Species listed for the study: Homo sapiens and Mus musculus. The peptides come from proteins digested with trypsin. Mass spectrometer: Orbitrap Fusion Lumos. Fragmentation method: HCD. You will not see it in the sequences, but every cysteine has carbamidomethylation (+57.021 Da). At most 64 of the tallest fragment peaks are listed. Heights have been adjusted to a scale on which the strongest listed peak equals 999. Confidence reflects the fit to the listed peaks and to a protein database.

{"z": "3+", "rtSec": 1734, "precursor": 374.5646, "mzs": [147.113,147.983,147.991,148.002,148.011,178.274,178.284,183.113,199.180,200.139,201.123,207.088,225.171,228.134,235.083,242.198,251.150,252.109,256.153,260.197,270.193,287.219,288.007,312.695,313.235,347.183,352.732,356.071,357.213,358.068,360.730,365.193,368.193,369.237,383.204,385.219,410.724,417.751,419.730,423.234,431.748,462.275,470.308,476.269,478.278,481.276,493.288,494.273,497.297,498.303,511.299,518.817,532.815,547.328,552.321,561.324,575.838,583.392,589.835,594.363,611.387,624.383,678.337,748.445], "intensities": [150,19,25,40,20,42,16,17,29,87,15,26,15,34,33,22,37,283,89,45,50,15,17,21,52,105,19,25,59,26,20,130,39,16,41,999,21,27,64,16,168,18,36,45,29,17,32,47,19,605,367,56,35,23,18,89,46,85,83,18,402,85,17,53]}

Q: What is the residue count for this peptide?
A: The peptide is 9 residues long.

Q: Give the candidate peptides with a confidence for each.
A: RIDIIHNLK, 0.99

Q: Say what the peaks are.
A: 147.113 -> y1; 200.139 -> internal-NL-CO; 228.134 -> internal-NL; 242.198 -> a2; 251.150 -> internal-IH; 252.109 -> internal-HN; 256.153 -> y4 2+; 260.197 -> y2; 270.193 -> b2; 312.695 -> y5 2+; 357.213 -> y3-NH3; 365.193 -> internal-IHN; 368.193 -> b3-NH3; 369.237 -> y6 2+; 385.219 -> b3; 423.234 -> b7-NH3 2+; 431.748 -> b7 2+; 470.308 -> a4; 478.278 -> internal-IIHN; 481.276 -> b4-NH3; 493.288 -> y4-H2O; 494.273 -> y4-NH3; 498.303 -> b4; 511.299 -> y4; 583.392 -> a5; 594.363 -> b5-NH3; 611.387 -> b5; 624.383 -> y5; 748.445 -> b6

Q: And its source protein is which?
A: YEATS domain-containing protein 2 (YEATS2, Q9ULM3, Homo sapiens), residues 300 to 308; the same sequence is also encoded elsewhere (other genes: 1).

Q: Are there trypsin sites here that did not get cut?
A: 1, on the C-terminal side of R1.

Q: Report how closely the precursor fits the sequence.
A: Calculated m/z: 374.5645; error: +0.3 ppm.

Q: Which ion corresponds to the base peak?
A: m/z: 385.219 | Ion: b3 | Description: the first 3 residues (RID), charge 1+